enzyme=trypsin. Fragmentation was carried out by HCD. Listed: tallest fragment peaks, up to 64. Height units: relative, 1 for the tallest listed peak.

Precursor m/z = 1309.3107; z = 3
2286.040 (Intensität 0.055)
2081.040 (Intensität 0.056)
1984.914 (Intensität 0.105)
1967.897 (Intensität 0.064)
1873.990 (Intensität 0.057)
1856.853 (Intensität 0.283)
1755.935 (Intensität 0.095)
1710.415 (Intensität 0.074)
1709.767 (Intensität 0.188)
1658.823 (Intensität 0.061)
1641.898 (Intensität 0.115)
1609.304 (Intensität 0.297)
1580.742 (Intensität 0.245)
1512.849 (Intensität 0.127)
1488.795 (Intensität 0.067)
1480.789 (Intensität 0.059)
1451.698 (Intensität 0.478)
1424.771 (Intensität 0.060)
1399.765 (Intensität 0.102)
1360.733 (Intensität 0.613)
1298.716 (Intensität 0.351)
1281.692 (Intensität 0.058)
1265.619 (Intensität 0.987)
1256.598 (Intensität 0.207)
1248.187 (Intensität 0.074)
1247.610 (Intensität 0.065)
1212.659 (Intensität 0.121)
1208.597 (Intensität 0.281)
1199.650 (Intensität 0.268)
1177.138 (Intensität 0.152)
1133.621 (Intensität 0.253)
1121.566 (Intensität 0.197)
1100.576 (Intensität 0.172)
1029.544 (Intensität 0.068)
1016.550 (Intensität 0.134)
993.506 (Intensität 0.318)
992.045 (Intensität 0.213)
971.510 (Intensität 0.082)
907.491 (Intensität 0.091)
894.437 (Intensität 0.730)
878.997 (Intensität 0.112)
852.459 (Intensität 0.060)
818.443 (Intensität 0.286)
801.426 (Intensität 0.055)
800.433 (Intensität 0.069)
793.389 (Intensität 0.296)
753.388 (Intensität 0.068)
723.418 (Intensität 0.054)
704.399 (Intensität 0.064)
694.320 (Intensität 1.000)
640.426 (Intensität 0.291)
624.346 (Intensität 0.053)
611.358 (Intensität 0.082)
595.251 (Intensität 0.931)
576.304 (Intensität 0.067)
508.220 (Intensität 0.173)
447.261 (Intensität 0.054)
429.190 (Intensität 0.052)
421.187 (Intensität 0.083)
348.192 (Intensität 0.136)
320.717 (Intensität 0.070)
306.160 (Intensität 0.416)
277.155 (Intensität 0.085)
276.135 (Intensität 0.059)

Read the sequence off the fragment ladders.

For the precursor at m/z 1309.3107 in charge state 3+, the neutral mass is 3924.910 Da.

We read the y series from the C-terminus, starting from water plus a proton (19.018):
y2 306.160: +287.142 = a gap that could be M + R, or T + W
y3 421.187: +115.027 = D
y4 508.220: +87.033 = S
y5 595.251: +87.031 = S
y6 694.320: +99.069 = V
y7 793.389: +99.069 = V
y8 894.437: +101.048 = T
y9 993.506: +99.069 = V
y10 1121.566: +128.060 = Q
y11 1208.597: +87.031 = S
y12 1265.619: +57.022 = G
y13 1451.698: +186.079 = W
y14 1580.742: +129.044 = E
y16 1856.853: +276.111 = a gap that could be E + F
y17 1984.914: +128.061 = Q
The last y ion falls 1941.00 short of MH+, which corresponds to a stretch of undetermined residues

b series, reading in from the N-terminus, initial value a proton (1.007):
b2 277.155: +276.148 = a gap that could be L/I + Y
b3 348.192: +71.037 = A
b4 447.261: +99.069 = V
b5 576.304: +129.043 = E
b6 704.399: +128.095 = K
b7 818.443: +114.044 = N
b9 1029.544: +211.101 = a gap that could be N + P
b10 1100.576: +71.032 = A
b11 1199.650: +99.074 = V
b12 1298.716: +99.066 = V
b13 1399.765: +101.049 = T
b14 1512.849: +113.084 = L/I
b15 1641.898: +129.049 = E
b16 1755.935: +114.037 = N

Given the precursor mass, the b ion at 1755.935 and the y ion at 1984.914 break bonds that are 186.08 apart: W

So far the sequence reads {276.148}AVEKN{211.101}AVVTLENWQ{276.111}EWGSQVTVVSSD{287.142}, with masses in place of the unread parts. Leu and Ile weigh the same, so both are written L.

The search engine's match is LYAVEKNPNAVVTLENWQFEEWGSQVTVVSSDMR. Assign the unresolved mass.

276.148 Da is LY, whose residues add up to 276.147.
211.101 Da is PN, whose residues add up to 211.096.
276.111 Da is FE, whose residues add up to 276.111.
287.142 Da is MR, whose residues add up to 287.142.
Whole peptide: calculated 3924.899 Da, measured 3924.910.

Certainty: 99%
What each peak is:
y_6 694.320
y_12 1265.619
y_5 595.251
y_8 894.437
y_13 1451.698
y_2 306.160
b_12 1298.716
y_9 993.506
y_7 793.389
b_7 818.443
y_16 1856.853
y_11 1208.597
b_11 1199.650
y_14 1580.742
y_10 1121.566
y_4 508.220
b_10 1100.576
b_3 348.192
b_14 1512.849
b_15 1641.898
y_17 1984.914
b_13 1399.765
b_16 1755.935
b_2 277.155
y_3 421.187
b_17++ 971.510
b_7-H2O 800.433
b_9 1029.544
b_5 576.304
y_12-H2O 1247.610
b_6 704.399
y_17-NH3 1967.897
int QF 276.135
b_12-NH3 1281.692
b_4 447.261
int NWQ 429.190